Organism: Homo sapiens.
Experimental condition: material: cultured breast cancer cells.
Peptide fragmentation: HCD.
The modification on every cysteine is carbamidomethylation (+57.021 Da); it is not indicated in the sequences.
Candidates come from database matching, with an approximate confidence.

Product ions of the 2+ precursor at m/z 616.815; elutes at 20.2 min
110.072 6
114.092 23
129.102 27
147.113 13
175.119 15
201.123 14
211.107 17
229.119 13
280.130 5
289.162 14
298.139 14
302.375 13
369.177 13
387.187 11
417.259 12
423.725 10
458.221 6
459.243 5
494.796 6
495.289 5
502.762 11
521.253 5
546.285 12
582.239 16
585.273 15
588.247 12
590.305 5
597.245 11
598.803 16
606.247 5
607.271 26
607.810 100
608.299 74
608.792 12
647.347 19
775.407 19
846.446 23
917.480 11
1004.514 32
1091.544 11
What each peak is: 175.12 y1 +R, 289.16 y3 +GG, 417.26 y4 +K, 647.35 y6 +TE, 775.41 y7 +Q, 846.45 y8 +A, 423.73 y8++, 917.48 y9 +A, 459.24 y9++, 1004.51 y10 +S, 502.76 y10++, 1091.54 y11 +S, 229.12 b2 +[Acetyl]-VS, 387.19 b4 +SA, 458.22 b5 +A, 211.11 b2-H2O, 298.14 b3-H2O, 369.18 b4-H2O, 521.25 b11-NH3++, 114.09 a1, 201.12 a2, 607.81 p-H2O++, 608.30 p-NH3++
Possible sequences:
  [Acetyl]-VSSAAQTEKGGR [0.99]
Chemical formula: C49H85N17O20
Monoisotopic mass: 1231.6157 Da
Matched intensity: 70%
Cleavages seen: 9 of 11
Protein: Glutaryl-CoA dehydrogenase, mitochondrial (GCDH, Q92947)
Protein positions: 24-35
Organism: Homo sapiens
Precursor neutral mass: 1231.615 Da
Residues the ladder does not order: T7-E8